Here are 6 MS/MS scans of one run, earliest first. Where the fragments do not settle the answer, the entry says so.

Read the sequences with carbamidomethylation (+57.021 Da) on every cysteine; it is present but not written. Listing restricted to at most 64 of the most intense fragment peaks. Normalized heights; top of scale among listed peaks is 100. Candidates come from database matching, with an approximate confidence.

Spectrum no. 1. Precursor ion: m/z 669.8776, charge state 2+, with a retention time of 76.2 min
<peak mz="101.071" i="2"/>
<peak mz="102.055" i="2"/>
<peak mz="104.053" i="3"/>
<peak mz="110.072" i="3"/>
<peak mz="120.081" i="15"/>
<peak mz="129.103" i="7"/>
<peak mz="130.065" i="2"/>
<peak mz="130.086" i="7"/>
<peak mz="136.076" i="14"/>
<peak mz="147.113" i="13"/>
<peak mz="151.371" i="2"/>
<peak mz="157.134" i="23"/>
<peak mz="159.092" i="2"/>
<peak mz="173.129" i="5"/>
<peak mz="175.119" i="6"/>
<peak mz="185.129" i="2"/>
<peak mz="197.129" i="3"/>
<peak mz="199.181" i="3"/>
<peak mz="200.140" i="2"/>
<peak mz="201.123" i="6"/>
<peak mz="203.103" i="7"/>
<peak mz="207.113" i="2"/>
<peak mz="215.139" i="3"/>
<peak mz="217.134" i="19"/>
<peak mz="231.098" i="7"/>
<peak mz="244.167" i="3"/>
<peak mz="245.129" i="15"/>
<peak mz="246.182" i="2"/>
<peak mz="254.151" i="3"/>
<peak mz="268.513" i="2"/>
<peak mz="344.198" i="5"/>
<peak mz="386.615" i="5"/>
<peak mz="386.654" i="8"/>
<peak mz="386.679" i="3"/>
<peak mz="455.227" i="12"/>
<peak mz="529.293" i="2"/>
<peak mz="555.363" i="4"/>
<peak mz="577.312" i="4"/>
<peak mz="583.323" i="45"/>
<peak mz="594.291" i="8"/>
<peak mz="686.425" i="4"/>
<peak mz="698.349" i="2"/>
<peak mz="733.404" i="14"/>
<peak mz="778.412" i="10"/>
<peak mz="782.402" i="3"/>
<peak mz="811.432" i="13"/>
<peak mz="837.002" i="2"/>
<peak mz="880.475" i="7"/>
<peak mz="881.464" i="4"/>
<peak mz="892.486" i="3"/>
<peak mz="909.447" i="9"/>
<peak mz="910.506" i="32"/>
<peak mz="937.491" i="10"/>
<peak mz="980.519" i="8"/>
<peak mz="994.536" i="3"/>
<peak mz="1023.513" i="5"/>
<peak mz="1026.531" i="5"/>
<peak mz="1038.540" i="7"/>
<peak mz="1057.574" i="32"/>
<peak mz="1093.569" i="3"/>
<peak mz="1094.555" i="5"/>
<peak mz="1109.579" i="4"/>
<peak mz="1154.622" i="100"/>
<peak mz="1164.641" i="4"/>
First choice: AIPFVLDPFAVK and a sodium ion in place of a proton (+21.982 Da), position not fixed by the fragments (good)
Precursor neutral mass: 1337.741 Da
Interpreted peaks: 120.081 = Imm-F | 129.103 = y1-H2O | 130.086 = y1-NH3 | 147.113 = y1 | 157.134 = a2 | 185.129 = b2 | 217.134 = internal PF-CO | 245.129 = internal PF | 246.182 = y2 | 344.198 = internal PFV | 529.293 = y9++ | 594.291 = internal PFVLD[+21.9819] | 698.349 = y6 | 778.412 = b7 | 811.432 = y7 | 892.486 = y8-H2O | 910.506 = y8 | 1057.574 = y9 | 1093.569 = b10 | 1154.622 = y10

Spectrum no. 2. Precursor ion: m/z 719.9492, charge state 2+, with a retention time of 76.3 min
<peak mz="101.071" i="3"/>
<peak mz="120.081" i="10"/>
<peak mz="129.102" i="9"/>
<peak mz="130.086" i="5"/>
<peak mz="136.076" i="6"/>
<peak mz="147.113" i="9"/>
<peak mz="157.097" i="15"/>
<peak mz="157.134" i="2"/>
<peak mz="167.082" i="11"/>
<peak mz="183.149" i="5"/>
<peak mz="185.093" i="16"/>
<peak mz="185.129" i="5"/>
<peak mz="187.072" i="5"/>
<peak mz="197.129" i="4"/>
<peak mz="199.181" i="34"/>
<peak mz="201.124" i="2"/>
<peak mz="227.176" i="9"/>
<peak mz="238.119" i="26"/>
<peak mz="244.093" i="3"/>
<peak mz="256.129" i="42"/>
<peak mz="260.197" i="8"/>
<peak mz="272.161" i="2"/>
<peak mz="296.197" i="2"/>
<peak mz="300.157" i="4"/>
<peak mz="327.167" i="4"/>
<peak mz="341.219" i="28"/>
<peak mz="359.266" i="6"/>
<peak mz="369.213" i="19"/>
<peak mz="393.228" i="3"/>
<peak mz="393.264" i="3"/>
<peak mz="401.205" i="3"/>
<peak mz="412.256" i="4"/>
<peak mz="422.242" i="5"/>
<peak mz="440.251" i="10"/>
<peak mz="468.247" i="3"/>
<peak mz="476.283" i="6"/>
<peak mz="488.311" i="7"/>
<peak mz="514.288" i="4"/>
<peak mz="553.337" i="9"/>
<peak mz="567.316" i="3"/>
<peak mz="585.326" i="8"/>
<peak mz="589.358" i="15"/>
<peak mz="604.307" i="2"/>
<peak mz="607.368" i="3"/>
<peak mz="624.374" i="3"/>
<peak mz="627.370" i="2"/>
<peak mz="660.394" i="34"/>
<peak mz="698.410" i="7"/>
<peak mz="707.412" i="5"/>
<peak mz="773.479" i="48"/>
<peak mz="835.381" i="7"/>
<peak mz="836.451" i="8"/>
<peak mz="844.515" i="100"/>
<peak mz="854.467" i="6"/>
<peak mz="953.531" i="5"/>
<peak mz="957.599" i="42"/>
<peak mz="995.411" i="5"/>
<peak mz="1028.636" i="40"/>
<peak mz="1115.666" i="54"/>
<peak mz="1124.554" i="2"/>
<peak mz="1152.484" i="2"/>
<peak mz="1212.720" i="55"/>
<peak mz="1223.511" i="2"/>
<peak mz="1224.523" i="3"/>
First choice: not identified
Precursor neutral mass: 1437.884 Da

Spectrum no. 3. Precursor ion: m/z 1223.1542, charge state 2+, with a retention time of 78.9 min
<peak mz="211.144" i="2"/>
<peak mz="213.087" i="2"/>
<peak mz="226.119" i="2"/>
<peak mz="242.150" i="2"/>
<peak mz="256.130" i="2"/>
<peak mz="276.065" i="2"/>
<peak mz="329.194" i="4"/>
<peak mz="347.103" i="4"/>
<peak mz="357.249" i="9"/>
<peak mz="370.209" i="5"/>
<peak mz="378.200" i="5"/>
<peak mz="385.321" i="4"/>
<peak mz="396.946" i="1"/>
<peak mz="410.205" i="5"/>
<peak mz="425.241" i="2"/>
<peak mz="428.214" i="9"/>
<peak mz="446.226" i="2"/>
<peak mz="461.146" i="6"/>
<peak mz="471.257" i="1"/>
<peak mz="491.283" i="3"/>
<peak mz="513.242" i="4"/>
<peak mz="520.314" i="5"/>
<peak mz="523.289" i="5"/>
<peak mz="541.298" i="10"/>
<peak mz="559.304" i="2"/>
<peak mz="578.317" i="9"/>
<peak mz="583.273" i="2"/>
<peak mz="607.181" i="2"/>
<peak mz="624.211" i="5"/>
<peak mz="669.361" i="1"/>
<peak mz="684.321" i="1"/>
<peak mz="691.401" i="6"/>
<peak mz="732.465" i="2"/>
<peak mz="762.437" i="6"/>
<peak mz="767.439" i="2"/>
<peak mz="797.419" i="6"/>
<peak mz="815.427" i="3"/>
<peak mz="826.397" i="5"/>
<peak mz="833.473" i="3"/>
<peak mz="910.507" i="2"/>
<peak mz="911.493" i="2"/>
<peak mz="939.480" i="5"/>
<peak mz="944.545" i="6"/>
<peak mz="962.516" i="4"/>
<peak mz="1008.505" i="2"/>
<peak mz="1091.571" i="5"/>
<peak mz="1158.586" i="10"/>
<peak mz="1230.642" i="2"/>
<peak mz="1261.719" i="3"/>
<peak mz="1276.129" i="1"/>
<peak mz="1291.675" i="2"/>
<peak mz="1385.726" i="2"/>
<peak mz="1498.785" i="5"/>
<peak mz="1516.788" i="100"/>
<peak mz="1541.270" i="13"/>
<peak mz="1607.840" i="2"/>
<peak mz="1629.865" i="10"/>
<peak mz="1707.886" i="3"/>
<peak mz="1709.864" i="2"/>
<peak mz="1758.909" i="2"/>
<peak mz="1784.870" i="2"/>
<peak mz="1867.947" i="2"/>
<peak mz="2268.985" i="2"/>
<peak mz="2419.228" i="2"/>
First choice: SSVATIQQIPQSIEEAALSLGSSK as its M+1 isotope (firm)
Bonds covered: 13 of 23; Precursor neutral mass: 2444.294 Da (M+1 peak)
Interpreted peaks: 211.144 = internal IP | 226.119 = internal PQ | 242.150 = internal IQ | 256.130 = b3-H2O | 370.209 = internal IQQ | 378.200 = y4 | 428.214 = b5-H2O | 446.226 = b5 | 471.257 = internal TIQQ | 491.283 = y5 | 541.298 = b6-H2O | 559.304 = b6 | 578.317 = y6 | 669.361 = b7-H2O | 684.321 = internal PQSIEE | 691.401 = y7 | 762.437 = y8 | 797.419 = b8-H2O | 815.427 = b8 | 833.473 = y9 | 910.507 = b9-H2O | 911.493 = b9-NH3 | 962.516 = y10 | 1091.571 = y11 | 1291.675 = y13 | 1498.785 = y15-H2O | 1516.788 = y15 | 1629.865 = y16

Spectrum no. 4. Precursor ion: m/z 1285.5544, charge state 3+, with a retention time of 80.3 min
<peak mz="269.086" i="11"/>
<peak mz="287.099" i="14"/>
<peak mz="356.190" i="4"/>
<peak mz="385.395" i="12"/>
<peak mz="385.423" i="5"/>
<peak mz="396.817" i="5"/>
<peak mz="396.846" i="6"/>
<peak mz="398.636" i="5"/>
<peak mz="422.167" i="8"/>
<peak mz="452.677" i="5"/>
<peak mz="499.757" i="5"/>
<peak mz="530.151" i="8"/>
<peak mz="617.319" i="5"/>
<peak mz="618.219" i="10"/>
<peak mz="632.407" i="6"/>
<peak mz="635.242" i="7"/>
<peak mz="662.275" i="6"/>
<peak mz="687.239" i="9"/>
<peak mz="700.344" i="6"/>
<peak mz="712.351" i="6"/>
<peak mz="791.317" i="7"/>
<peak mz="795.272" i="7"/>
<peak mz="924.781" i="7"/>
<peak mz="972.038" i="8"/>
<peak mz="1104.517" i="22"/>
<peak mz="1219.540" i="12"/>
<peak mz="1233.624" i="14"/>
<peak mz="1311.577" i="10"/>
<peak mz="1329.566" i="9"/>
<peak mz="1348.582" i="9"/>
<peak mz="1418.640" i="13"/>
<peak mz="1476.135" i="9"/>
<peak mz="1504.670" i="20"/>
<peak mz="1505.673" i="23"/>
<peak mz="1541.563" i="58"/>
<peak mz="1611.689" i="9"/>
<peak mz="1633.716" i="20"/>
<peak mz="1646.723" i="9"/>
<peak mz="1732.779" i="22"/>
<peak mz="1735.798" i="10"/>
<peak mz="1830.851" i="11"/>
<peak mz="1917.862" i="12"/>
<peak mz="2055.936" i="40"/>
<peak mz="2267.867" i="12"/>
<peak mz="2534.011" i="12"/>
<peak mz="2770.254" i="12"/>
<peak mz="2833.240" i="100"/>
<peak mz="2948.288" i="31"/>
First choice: N[+0.9840]GNYNACINPDCEYLHSVVEGVEDTVIERDENE (tentative) or NGN[+0.9840]YNACINPDCEYLHSVVEGVEDTVIERDENE (speculative)
These differ only in where the modification sits.
Precursor neutral mass: 3853.641 Da
Interpreted peaks, assuming the first: 269.086 = b3-H2O | 287.099 = b3 | 618.219 = b6-NH3 | 635.242 = b6 | 662.275 = y5 | 791.317 = y6 | 795.272 = b7 | 1104.517 = y9 | 1219.540 = y10 | 1348.582 = y11 | 1476.135 = b26++ | 1504.670 = y13 | 1505.673 = y13 isotope | 1633.716 = y14 | 1732.779 = y15 | 2055.936 = y18 | 2833.240 = y24

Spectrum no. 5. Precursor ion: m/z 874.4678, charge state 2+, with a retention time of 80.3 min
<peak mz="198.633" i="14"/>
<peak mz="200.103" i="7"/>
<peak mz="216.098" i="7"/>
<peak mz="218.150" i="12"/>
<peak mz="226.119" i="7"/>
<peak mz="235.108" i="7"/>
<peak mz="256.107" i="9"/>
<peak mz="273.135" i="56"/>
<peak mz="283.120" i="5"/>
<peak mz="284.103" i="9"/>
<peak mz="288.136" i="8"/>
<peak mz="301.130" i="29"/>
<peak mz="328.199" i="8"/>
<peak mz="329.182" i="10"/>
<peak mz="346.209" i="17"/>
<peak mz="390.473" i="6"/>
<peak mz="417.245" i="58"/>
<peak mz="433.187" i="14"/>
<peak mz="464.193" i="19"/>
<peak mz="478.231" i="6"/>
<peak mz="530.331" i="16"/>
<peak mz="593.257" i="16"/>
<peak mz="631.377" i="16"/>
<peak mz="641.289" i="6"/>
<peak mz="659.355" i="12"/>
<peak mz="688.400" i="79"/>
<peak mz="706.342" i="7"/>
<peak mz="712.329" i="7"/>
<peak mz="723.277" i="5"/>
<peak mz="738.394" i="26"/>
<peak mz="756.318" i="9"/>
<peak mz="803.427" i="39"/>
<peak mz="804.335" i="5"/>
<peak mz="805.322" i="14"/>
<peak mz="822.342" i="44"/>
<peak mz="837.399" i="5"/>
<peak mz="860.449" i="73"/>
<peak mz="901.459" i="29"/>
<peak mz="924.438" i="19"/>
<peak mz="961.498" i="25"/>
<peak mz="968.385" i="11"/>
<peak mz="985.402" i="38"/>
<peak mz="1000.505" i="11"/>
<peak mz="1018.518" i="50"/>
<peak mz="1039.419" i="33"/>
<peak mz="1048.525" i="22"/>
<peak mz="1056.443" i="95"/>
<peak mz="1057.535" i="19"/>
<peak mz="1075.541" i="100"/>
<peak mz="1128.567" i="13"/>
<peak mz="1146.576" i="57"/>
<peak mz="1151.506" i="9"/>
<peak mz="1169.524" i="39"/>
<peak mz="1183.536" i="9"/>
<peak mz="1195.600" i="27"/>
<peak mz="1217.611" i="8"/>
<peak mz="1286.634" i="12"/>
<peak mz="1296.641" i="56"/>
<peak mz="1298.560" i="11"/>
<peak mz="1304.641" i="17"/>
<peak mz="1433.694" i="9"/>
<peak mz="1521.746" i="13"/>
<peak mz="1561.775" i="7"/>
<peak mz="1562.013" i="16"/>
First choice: IIPQTFFYPFAFTR (good)
Bonds covered: 6 of 13; Precursor neutral mass: 1746.921 Da
Interpreted peaks: 738.394 = y6 | 901.459 = y7 | 1048.525 = y8 | 1195.600 = y9 | 1296.641 = y10 | 1521.746 = y12

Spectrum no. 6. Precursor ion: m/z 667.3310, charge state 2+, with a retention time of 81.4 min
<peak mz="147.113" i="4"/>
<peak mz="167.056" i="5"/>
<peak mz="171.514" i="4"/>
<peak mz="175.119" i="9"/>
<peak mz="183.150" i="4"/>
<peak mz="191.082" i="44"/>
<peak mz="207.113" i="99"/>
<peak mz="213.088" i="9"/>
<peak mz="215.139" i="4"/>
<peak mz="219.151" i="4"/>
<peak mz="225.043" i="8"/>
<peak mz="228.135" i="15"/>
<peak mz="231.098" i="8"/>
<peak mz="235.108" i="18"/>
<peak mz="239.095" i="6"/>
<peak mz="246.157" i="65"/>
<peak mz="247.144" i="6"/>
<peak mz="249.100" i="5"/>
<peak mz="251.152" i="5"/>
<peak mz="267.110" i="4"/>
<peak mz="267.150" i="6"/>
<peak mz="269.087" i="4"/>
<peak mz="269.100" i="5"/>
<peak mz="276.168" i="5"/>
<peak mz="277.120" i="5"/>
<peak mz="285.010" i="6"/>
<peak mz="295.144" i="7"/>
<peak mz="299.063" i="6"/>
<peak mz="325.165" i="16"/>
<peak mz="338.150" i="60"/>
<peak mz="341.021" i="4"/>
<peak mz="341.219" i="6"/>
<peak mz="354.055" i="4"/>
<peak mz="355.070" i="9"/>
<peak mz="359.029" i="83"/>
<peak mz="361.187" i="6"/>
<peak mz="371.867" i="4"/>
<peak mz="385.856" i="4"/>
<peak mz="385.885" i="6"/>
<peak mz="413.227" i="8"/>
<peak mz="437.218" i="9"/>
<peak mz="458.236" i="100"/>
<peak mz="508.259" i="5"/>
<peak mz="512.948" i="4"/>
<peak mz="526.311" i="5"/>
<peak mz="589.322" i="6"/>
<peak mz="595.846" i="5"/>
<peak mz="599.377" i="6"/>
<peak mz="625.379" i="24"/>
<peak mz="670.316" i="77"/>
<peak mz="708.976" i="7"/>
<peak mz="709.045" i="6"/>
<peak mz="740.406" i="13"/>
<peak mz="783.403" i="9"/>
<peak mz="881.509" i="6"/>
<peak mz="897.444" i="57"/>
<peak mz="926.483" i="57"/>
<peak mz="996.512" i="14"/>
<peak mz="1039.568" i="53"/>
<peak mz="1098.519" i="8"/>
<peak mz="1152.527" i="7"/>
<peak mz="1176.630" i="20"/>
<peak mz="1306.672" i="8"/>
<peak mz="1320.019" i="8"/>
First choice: [+43.0058]-FFVNLPDPDAR (good)
Bonds covered: 9 of 10; Precursor neutral mass: 1332.647 Da
Interpreted peaks: 175.119 = y1 | 191.082 = b1 | 213.088 = internal PD | 219.151 = internal FV-CO | 228.135 = internal NL | 246.157 = y2 | 247.144 = internal FV | 338.150 = b2 | 361.187 = y3 | 437.218 = b3 | 458.236 = y4 | 670.316 = y6 | 783.403 = y7 | 897.444 = y8 | 996.512 = y9

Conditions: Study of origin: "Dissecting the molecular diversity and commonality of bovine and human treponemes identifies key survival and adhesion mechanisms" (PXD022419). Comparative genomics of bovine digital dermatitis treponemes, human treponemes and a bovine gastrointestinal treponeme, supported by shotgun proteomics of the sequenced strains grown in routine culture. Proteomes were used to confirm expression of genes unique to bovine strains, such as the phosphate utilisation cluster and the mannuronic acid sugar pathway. Experimental condition: organism: Treponema phagedenis; material: cell pellet. The proteins underwent trypsin digestion. Spectra were acquired on Q Exactive.